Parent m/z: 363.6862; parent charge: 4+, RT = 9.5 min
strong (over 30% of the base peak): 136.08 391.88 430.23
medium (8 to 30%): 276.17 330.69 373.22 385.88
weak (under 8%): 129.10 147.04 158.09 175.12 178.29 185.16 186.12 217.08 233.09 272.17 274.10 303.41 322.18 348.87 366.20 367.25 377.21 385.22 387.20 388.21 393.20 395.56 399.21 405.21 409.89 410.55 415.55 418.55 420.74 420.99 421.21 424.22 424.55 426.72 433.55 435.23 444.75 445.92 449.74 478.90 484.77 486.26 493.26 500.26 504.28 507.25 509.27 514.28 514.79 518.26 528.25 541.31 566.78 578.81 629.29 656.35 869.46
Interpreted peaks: y1 = 175.12, y2 = 276.17, y3 = 405.21, y4 = 504.28, y5 2+ = 330.69, y6 2+ = 388.21, y7 2+ = 444.75, y8 3+ = 348.87, y9 3+ = 391.88, y10 3+ = 430.23, y1-NH3 = 158.09, y3-H2O = 387.20, y4-H2O = 486.26, y5-NH3 2+ = 322.18, y9-NH3 2+ = 578.81, int. RID = 385.22, Y immonium = 136.08
Possible sequences: {"YDERIDRVETR": "99%"}
Mods: none
Error: -0.5 ppm
Bond coverage: 10 of 10
Organism: Mus musculus
Neutral mass: 1450.716 Da

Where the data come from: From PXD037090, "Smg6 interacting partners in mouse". The analysed material came from Mus musculus. Adult mouse testis lysate in nondenaturing buffer; IP with anti-SMG6, anti-SMG7 or rabbit IgG on Dynabeads Protein G; washed; nanoLC (C18, 30 min gradient) Orbitrap MS with HCD data-dependent acquisition. Recorded for this sample: material: chromatoid body from testis; genotype: control (Smg6 floxed, Ngn3-Cre negative); extract: DDX4 immunoprecipitation (chromatoid body isolation). Cleaved with trypsin. Acquisition: HCD on LTQ Orbitrap Elite.